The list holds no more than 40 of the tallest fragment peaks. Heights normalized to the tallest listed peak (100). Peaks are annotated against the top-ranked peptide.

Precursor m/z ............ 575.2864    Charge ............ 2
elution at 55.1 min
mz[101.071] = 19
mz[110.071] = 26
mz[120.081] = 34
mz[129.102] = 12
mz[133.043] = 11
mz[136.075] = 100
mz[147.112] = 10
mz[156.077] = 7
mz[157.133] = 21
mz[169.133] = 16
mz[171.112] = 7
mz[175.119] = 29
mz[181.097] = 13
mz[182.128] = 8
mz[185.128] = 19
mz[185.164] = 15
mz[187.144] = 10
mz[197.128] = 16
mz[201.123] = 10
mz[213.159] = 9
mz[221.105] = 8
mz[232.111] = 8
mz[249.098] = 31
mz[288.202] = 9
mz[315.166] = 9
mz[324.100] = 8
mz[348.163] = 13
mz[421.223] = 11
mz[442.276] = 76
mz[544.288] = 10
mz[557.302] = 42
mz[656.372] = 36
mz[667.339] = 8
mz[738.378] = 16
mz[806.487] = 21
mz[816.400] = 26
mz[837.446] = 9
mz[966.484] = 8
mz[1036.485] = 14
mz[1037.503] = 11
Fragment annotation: 175.12 = y1; 288.20 = y2; 442.28 = y4; 557.30 = y5; 656.37 = y6; 816.40 = y7; 1036.49 = y9; 171.11 = b2; 324.10 = internal-YC[Carbamidomethyl]; 133.04 = imm. C(cam); 136.08 = imm. Y
Suggested sequence: LGYC[Carbamidomethyl]VDGPLR, probability 0.99
Mods: carbamidomethylation on C4 | Chemical formula: C50H80N14O15S | Bond coverage: 8 of 9 | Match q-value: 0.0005 | Measured neutral mass: 1148.558 Da | Termini: one end was not made by the enzyme | Order not fixed by the main ion series: G7-P8

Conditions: Taxonomy: Arabidopsis thaliana. Sample details: material: immunoprecipitated protein; extract: immunoprecipitation, tryptic digest. The proteins underwent trypsin digestion. Setup: Q Exactive HF, HCD.